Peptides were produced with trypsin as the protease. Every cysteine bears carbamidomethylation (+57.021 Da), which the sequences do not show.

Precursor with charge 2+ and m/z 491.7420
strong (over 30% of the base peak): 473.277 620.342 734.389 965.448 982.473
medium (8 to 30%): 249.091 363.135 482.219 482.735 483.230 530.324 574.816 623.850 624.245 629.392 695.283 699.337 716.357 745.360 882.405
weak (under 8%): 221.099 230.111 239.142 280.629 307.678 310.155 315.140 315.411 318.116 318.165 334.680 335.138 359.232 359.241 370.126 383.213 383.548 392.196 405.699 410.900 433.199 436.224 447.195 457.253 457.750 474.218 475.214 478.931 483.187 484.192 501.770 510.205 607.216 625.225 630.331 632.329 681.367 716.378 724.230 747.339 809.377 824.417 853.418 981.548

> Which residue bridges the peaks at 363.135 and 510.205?
A difference of 147.070 is observed; it matches phenylalanine (F), residue mass 147.068.

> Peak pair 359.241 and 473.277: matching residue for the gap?
Difference 114.036, in line with asparagine (N) (residue mass 114.043).

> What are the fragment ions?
[(221.099, "a2+"), (249.091, "b2+"), (335.138, "a3+"), (359.241, "y3+"), (363.135, "b3+"), (436.224, "y7++"), (447.195, "NFNA internal"), (473.277, "y4+"), (482.735, "parent-H2O++"), (483.230, "parent-NH3++"), (510.205, "b4+"), (607.216, "b5-NH3+"), (620.342, "y5+"), (624.245, "b5+"), (695.283, "b6+"), (734.389, "y6+"), (982.473, "parent+")]

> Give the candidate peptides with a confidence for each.
(-17.03)-QHNFNAIR, 99%

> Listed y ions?
y3, y4, y5, y6 and y7.

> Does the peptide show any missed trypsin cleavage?
Missed cleavages: none.

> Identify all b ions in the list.
b2, b3, b4, b5 and b6.